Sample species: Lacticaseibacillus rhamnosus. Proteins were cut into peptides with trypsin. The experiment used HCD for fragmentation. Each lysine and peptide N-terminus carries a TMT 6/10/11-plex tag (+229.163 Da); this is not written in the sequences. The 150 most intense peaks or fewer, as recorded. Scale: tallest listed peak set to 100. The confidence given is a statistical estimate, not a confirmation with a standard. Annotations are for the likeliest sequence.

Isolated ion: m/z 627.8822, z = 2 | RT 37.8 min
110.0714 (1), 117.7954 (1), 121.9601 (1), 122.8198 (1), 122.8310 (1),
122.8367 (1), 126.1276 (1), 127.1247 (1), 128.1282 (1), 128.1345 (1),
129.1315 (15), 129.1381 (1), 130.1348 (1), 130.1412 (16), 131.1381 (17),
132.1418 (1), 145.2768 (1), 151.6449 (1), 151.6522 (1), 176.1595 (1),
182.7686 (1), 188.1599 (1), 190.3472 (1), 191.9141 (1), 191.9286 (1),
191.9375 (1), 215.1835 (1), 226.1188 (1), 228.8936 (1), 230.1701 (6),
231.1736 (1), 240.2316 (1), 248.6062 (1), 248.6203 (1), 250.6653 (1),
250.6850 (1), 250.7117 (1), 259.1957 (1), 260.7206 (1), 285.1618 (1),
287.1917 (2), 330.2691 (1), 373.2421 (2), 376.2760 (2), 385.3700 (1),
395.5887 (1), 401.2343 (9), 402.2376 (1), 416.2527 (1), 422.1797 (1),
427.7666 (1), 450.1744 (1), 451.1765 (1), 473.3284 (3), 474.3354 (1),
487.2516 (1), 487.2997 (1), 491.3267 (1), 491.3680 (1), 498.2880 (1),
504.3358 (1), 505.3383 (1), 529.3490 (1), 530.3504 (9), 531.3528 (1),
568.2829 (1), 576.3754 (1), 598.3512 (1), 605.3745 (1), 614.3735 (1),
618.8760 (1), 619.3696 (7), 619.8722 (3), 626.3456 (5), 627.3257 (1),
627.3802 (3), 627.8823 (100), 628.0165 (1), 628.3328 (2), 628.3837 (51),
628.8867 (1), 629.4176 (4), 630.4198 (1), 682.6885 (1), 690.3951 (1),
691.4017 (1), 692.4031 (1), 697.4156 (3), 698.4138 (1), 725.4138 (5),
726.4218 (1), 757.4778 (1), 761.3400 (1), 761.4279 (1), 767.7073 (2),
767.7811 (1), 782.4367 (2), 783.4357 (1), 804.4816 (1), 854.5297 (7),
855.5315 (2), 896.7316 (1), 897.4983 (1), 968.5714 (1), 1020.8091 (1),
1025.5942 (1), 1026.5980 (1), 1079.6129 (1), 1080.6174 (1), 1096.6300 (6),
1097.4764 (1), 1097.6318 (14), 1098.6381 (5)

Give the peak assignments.
126.1276 = tag reporter | 127.1247 = tag reporter | 128.1282 = tag reporter | 128.1345 = tag reporter | 129.1315 = tag reporter | 129.1381 = tag reporter | 130.1348 = tag reporter | 130.1412 = tag reporter | 131.1381 = tag reporter | 132.1418 = tag reporter isotope | 226.1188 = PQ internal | 230.1701 = cleaved tag | 231.1736 = cleaved tag isotope | 259.1957 = a1+ | 287.1917 = b1+ | 373.2421 = a2+ | 376.2760 = y1+ | 401.2343 = b2+ | 402.2376 = b2+ isotope | 427.7666 = y6++ | 473.3284 = y2+ | 474.3354 = y2+ isotope | 498.2880 = b3+ | 530.3504 = y3+ | 531.3528 = y3+ isotope | 618.8760 = precursor-H2O++ | 619.3696 = precursor-NH3++ | 619.8722 = precursor-NH3++ isotope | 627.8823 = precursor++ | 628.3837 = precursor++ isotope | 628.8867 = precursor++ 2nd isotope | 697.4156 = a5+ | 698.4138 = a5+ isotope | 725.4138 = b5+ | 726.4218 = b5+ isotope | 757.4778 = y5+ | 782.4367 = b6+ | 783.4357 = b6+ isotope | 854.5297 = y6+ | 855.5315 = y6+ isotope | 968.5714 = y7+

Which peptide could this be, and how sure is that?
#1 GNPQVGPK - high